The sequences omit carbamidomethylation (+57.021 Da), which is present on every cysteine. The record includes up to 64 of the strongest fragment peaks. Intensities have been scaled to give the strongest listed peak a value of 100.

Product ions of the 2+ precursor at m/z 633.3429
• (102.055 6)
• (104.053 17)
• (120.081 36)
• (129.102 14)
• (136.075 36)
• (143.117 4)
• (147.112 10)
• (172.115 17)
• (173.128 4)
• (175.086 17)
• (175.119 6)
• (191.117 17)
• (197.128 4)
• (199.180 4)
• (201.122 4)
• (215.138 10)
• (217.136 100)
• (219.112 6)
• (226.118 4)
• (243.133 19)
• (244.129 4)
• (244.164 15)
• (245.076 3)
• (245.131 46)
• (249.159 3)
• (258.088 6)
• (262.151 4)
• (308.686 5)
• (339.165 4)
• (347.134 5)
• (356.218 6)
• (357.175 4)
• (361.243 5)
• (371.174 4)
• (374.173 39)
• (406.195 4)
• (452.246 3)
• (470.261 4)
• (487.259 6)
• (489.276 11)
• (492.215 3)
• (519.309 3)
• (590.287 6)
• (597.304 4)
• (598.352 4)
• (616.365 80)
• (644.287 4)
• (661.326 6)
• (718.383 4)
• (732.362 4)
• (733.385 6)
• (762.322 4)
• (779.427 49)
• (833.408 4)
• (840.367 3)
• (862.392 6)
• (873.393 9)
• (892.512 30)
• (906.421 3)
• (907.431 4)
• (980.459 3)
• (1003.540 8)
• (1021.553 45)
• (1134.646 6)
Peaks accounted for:
102.055 → immonium E
104.053 → immonium M
129.102 → y1-H2O
136.075 → immonium Y
147.112 → y1
197.128 → internal TL-H2O
215.138 → internal TL
217.136 → a2
243.133 → internal LE
245.131 → b2
308.686 → y6^2
356.218 → internal LEL
357.175 → internal PSAT
361.243 → y3
374.173 → b3
406.195 → internal ELY
470.261 → internal PSATL
487.259 → b4
519.309 → y5
598.352 → y6-H2O
616.365 → y6
779.427 → y7
892.512 → y8
1003.540 → y9-H2O
1021.553 → y9
1134.646 → y10
Sequences that fit:
- MLELYPSATLK (99%)
PTMs: none | Elemental formula: C58H96N12O17S | Calculated mass: 1264.6737 Da | Mass error: -1.9 ppm | Bond coverage: 8 of 10 | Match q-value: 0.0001 | Precursor neutral mass: 1264.671 Da | Stretches of unproven order: S7-A8, T9-L10

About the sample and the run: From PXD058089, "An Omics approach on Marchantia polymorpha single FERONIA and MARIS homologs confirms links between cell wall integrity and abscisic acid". This sample is of Marchantia polymorpha origin. Sample details: run type: fraction series; material: thallus with rhizoids; pooled conditions: Tak-1, Tak-2, Mpfer-1, Mpmri-1; extract: strong cation exchange fractionation; fraction: SCX fraction 7. Protease used: trypsin. The measurements used Q Exactive Plus as the mass spectrometer and HCD for fragmentation.